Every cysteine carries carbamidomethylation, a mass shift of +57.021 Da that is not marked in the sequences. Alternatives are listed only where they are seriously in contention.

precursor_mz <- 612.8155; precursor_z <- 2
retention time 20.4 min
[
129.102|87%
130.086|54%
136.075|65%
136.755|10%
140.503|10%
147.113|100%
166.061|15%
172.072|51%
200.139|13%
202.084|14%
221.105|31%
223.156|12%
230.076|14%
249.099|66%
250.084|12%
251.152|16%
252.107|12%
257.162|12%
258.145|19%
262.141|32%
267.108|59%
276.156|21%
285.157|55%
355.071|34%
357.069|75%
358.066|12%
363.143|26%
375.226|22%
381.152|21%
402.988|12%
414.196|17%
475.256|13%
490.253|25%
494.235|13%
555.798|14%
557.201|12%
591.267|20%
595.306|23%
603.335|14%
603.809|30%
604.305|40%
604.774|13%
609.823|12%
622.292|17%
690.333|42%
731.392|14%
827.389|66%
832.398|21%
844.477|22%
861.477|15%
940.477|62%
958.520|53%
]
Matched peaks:
- y1 +K, 147.113
- y2 +E, 276.156
- y3 +V, 375.226
- y4 +D, 490.253
- y5 +I, 603.335
- y6 +Q, 731.392
- y7 +L, 844.477
- y8 +N, 958.520
- b2 +EH, 267.108
- b3 +N, 381.152
- b4 +L, 494.235
- b5 +Q, 622.292
- y1-H2O, 129.102
- y1-NH3, 130.086
- y2-H2O, 258.145
- b2-H2O, 249.099
- b3-H2O, 363.143
- b7-H2O, 832.398
- p-H2O(2+), 603.809
- p-NH3(2+), 604.305
- int(HN), 252.107
Ranked matches: {"EHNLQIDVEK": "99%"}
Mods: none
Formula: C52H85N15O19
Calculated mass: 1223.6146 Da
Precursor mass error: +1.5 ppm
Backbone bonds with an ion: 8 of 9
Observed mass: 1223.616 Da
Residues whose order the peaks leave open: E1-H2

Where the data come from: Conditions of this sample: organism: Plasmodium falciparum; strain: NF54; extract: streptavidin pull-down of biotinylated proteins; method: nanoLC-MS/MS Orbitrap Exploris 480 DDA positive mode. Enzymatic digestion was performed using trypsin. Precursor fragmentation: HCD.